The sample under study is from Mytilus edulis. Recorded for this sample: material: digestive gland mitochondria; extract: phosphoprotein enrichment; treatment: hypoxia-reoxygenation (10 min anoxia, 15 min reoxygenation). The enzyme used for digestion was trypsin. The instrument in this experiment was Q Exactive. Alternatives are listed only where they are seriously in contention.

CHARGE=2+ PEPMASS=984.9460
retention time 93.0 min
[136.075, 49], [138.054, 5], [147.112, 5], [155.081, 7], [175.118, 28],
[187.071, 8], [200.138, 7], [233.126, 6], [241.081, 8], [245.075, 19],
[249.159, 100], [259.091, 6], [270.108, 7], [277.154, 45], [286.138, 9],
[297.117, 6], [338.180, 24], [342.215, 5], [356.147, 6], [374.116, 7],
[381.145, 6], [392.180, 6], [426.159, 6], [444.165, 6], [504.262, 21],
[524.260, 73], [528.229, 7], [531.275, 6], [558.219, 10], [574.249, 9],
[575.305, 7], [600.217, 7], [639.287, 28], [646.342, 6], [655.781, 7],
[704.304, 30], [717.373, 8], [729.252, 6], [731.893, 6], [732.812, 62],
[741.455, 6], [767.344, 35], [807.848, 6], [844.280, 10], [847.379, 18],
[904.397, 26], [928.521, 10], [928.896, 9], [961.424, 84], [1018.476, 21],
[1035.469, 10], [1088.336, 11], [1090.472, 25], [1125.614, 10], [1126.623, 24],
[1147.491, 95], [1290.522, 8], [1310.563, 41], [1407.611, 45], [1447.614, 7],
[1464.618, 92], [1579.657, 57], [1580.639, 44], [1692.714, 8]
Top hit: LYLDGPYGEGHQDWYR - 99%
Modifications: none
Formula: C91H121N23O27
Monoisotopic mass: 1967.8802 Da
Matched intensity: 74%
Cleavages seen: 14 of 15
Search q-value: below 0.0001
Taxon: Mytilus edulis
Neutral mass: 1967.877 Da
Order not shown by the fragments: L1-Y2
Ion assignments:
- imm(Y), 136.075
- int GP, 155.081
- y1, 175.118
- int GE, 187.071
- a2, 249.159
- int DGP, 270.108
- b2, 277.154
- int LDG, 286.138
- y2, 338.180
- int YLD, 392.180
- y3, 524.260
- y9²⁺, 574.249
- y4, 639.287
- y10²⁺, 655.781
- y11²⁺, 704.304
- y12²⁺, 732.812
- y5, 767.344
- b14-NH3²⁺, 807.848
- y6, 904.397
- y7, 961.424
- y8, 1090.472
- y9, 1147.491
- y10, 1310.563
- y11, 1407.611
- y12-NH3, 1447.614
- y12, 1464.618
- y13, 1579.657
- y14, 1692.714